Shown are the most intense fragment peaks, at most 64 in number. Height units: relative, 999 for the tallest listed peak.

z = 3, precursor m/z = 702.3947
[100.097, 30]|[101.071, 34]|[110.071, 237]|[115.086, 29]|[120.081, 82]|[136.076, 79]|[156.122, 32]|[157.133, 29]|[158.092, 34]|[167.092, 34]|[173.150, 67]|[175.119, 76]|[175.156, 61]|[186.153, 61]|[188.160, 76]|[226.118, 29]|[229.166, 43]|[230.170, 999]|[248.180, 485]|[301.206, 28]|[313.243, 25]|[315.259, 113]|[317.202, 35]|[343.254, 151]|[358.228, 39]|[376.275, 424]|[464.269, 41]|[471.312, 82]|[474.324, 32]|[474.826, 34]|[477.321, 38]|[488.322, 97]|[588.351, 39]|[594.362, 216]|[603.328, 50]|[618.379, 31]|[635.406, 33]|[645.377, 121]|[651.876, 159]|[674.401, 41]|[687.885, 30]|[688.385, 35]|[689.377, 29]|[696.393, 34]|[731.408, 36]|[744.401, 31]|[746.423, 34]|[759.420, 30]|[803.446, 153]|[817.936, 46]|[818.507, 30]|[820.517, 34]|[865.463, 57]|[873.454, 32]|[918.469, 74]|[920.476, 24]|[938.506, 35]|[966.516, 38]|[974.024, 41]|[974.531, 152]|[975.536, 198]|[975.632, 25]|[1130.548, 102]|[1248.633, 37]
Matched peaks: 376.275: y1 +K(tmt), 588.351: y3 +PD, 645.377: y4 +G, 746.423: y5 +T, 803.446: y6 +G, 918.469: y7 +D, 1130.548: y9 +PD, 744.401: y10++ +K(tmt), 817.936: y11++ +F, 343.254: b1 +(tmt)-I, 471.312: b2 +Q, 618.379: b3 +F, 975.632: b4 +K(tmt), 488.322: b4++, 594.362: b6++ +PD, 651.876: b7++ +D, 759.420: b10++ +GTG, 865.463: b12++ +PD, 873.454: y12-NH3++, 315.259: a1, 696.393: precursor-H2O+++, 101.071: imm(Q), 120.081: imm(F), 230.170: intact tag
Sequence: (tmt)-IQFK(tmt)PDDGTGPDK(tmt) [90%]
Modified residues: a TMT 6/10/11-plex tag on the N-terminus, a TMT 6/10/11-plex tag on K4 and a TMT 6/10/11-plex tag on K13 | Theoretical neutral mass: 2104.1773 Da | Organism: Oreochromis niloticus | Neutral mass: 2104.162 Da

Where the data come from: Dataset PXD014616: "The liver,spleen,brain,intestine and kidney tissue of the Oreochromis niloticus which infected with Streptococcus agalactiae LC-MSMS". The sample analysed here came from Oreochromis niloticus niloticus. Experimental condition: fraction: 10. Digestion protease: trypsin. Note that the data were acquired on Q Exactive with HCD fragmentation.